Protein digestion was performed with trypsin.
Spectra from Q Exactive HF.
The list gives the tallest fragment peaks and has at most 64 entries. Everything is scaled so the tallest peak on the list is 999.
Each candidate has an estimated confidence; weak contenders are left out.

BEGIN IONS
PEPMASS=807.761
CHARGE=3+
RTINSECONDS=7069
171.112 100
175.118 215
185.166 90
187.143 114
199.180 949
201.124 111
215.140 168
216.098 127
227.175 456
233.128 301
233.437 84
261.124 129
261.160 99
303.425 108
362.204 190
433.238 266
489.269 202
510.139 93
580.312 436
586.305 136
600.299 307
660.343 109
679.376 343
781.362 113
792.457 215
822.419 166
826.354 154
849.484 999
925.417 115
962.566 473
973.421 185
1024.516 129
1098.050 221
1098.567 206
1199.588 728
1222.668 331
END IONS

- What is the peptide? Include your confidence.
  LLFDIMSHQNPYLGIVFANTK (confident)

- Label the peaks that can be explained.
  171.112 [LG internal], 199.180 [a2], 216.098 [NT internal], 227.175 [b2], 233.128 [PY-CO internal], 261.124 [PY internal], 261.160 [LF internal], 362.204 [y3], 433.238 [y4], 489.269 [b4], 580.312 [y5], 600.299 [b10++], 660.343 [y12-NH3++], 679.376 [y6], 792.457 [y7], 849.484 [y8], 962.566 [y9], 1024.516 [y18++], 1098.050 [y19++], 1199.588 [b10], 1222.668 [y11]

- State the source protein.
  DEAD-box ATP-dependent RNA helicase CshB (cshB, A0ABN3ZFP7), residues 235 to 255.

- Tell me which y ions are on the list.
  y3, y4, y5, y6, y7, y8, y9, y11, y18 and y19.